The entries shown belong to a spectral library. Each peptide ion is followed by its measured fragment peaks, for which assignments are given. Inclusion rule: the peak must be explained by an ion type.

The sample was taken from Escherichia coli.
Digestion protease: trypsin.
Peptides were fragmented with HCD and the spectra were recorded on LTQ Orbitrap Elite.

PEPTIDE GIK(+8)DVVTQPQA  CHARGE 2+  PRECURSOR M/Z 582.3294
<peaks>
101.071 4.1 (imm Q)
143.118 5.1 (a2)
171.113 3.0 (b2)
198.123 6.0 (int(QP-CO))
200.104 5.8 (y2-H2O)
201.088 5.1 (y2-NH3)
218.114 12.4 (y2)
226.118 47.7 (int(QP))
230.114 6.5 (int(TQ))
298.139 26.3 (y3-NH3)
315.166 100.0 (y3)
361.225 3.2 (b7^2)
416.740 2.7 (b8-NH3^2)
422.251 8.1 (b4)
450.283 6.8 (int(K(+8)DVV))
493.326 5.2 (a5)
521.317 13.6 (b5)
592.392 5.6 (a6)
620.386 20.9 (b6)
703.433 6.0 (b7-H2O)
831.490 8.5 (b8-H2O)
832.482 5.2 (b8-H2O iso1)
849.494 26.5 (b8)
</peaks>
Match confidence: very strong

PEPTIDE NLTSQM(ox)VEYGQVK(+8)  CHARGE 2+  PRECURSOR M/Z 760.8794
<peaks>
155.128 8.2 (y1)
200.140 100.0 (a2)
211.108 6.1 (b2-NH3)
228.135 47.2 (b2)
254.197 14.7 (y2)
311.172 10.7 (b3-H2O)
312.156 8.7 (b3-NH3)
329.183 19.2 (b3)
363.131 5.5 (int(SQM(ox)))
398.202 7.7 (b4-H2O)
439.277 24.0 (y4)
464.178 5.3 (int(TSQM(ox)))
553.263 4.5 (y9^2)
602.338 30.2 (y5)
</peaks>
Match confidence: very strong

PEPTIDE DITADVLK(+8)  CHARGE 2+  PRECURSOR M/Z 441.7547
<peaks>
137.116 2.0 (y1-H2O)
155.127 5.6 (y1)
173.092 1.6 (int(TA))
201.123 100.0 (a2)
215.102 1.5 (int(DV))
229.118 10.3 (b2)
268.211 10.4 (y2)
286.140 2.1 (int(ADV))
288.118 11.8 (int(TAD))
367.280 4.9 (y3)
387.187 10.4 (int(TADV))
399.224 1.1 (int(ADVL))
401.203 1.7 (b4)
432.750 4.6 (precursor-H2O^2)
482.309 5.5 (y4)
553.343 10.6 (y5)
597.289 1.3 (b6-H2O)
654.391 58.3 (y6)
</peaks>
Match confidence: very strong